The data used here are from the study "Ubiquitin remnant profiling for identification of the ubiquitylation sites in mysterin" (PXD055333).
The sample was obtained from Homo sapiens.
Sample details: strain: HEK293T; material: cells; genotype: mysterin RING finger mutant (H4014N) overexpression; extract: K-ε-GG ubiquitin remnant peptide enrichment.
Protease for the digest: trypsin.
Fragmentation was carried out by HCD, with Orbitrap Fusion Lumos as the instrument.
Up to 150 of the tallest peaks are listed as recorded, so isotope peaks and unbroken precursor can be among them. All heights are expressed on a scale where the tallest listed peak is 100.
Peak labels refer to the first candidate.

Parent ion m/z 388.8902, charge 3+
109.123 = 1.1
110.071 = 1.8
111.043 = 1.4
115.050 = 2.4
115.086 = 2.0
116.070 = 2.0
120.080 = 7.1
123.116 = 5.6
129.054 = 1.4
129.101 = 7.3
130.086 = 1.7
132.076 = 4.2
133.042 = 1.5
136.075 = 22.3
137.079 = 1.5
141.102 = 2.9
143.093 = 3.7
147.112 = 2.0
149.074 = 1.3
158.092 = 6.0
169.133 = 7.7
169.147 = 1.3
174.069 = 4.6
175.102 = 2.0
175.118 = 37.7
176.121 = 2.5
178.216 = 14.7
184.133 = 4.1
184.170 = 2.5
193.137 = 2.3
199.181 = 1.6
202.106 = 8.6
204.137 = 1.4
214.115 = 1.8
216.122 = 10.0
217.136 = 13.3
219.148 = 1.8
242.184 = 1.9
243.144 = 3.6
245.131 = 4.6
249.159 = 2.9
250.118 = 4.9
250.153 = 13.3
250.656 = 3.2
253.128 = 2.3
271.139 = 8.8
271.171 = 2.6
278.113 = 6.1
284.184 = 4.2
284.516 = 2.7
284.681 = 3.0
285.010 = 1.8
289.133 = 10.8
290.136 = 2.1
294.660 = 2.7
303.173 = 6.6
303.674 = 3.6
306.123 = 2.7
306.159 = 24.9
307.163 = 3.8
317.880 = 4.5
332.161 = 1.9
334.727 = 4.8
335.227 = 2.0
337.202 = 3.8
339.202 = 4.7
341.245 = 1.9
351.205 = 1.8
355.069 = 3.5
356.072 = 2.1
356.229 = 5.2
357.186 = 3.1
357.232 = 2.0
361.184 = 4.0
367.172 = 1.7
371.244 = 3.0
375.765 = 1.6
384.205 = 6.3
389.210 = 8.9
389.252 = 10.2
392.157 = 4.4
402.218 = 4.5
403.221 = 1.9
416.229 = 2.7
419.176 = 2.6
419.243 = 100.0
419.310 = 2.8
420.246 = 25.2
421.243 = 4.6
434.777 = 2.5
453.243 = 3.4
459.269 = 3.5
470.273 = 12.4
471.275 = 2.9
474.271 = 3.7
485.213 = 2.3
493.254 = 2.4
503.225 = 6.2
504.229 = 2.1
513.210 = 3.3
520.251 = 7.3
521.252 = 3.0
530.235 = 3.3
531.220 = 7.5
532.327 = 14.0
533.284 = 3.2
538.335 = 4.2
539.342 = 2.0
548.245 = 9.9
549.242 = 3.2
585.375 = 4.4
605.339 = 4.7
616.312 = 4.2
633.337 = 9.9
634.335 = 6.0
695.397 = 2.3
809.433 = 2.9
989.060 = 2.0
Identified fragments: 175.118 = y1; 306.159 = y2; 419.243 = y3; 532.327 = y4; 695.397 = y5; 809.433 = y6; 356.229 = b2; 470.273 = b3; 633.337 = b4; 158.092 = y1-NH3; 289.133 = y2-NH3; 402.218 = y3-NH3; 339.202 = b2-NH3; 453.243 = b3-NH3; 616.312 = b4-NH3; 605.339 = a4; 217.136 = int. LM-CO; 245.131 = int. LM; 250.118 = int. NY-CO; 278.113 = int. NY; 357.186 = int. K(+114.04)N; 520.251 = int. K(+114.04)NY; 136.075 = imm(Y); 137.079 = imm(Y) M+1; 176.121 = y1 M+1; 290.136 = y2-NH3 M+1; 307.163 = y2 M+1; 357.232 = b2 M+1; 403.221 = y3-NH3 M+1; 420.246 = y3 M+1; 471.275 = b3 M+1; 521.252 = int. K(+114.04)NY M+1; 634.335 = b4 M+1
Top hit: IK(+114.04)NYILMR
ID confidence: 0.99
Could also be: n/a
Modified residues: a diglycine remnant of ubiquitin on K2 | Elemental formula: C52H89N15O13S | Calculated mass: 1163.6485 Da | Precursor error: +0.2 ppm | Intensity explained: 53% | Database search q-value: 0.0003 | Measured neutral mass: 1163.649 Da | Stretches of unproven order: I1-K2